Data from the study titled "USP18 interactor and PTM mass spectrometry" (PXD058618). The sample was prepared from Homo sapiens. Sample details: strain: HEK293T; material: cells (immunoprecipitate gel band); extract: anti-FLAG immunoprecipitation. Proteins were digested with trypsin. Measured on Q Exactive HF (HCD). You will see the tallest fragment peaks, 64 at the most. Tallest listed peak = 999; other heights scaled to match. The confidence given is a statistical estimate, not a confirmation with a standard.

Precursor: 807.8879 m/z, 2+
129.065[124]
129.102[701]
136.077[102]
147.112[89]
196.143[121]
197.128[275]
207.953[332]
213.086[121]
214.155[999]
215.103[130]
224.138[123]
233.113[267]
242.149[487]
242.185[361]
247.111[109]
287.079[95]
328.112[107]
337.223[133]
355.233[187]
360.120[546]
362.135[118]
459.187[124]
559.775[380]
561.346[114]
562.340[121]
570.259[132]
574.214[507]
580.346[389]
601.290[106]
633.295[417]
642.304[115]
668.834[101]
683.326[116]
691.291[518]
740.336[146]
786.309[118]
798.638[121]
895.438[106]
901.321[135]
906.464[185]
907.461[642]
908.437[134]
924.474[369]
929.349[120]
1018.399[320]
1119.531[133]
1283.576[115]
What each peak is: [(233.113, "y2"), (691.291, "y6"), (1018.399, "y9"), (242.149, "b2"), (355.233, "b3"), (924.474, "b8"), (1283.576, "b11"), (642.304, "b11 2+"), (215.103, "y2-H2O"), (224.138, "b2-H2O"), (337.223, "b3-H2O"), (580.346, "b5-NH3"), (906.464, "b8-H2O"), (907.461, "b8-NH3"), (1119.531, "b10-NH3"), (559.775, "b10-H2O 2+"), (633.295, "b11-H2O 2+"), (683.326, "b12-NH3 2+"), (740.336, "b13-H2O 2+"), (214.155, "a2"), (213.086, "internal-PD"), (242.185, "internal-LK"), (247.111, "internal-M[Oxidation]V"), (328.112, "internal-PDD"), (360.120, "internal-PDM[Oxidation]"), (362.135, "internal-DM[Oxidation]V"), (459.187, "internal-PDM[Oxidation]V"), (574.214, "internal-PDM[Oxidation]VD")]
Peptide call: QILKNPDDPDM[Oxidation]VDV
Probability: 90%
Molecular formula: C68H111N17O26S
Mass error: +0.3 ppm
Backbone bonds with an ion: 6 of 13
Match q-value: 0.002
From protein: Filaggrin (FLG, P20930)
Protein positions: 43-56
Measured neutral mass: 1613.761 Da
Termini: one end was not made by the enzyme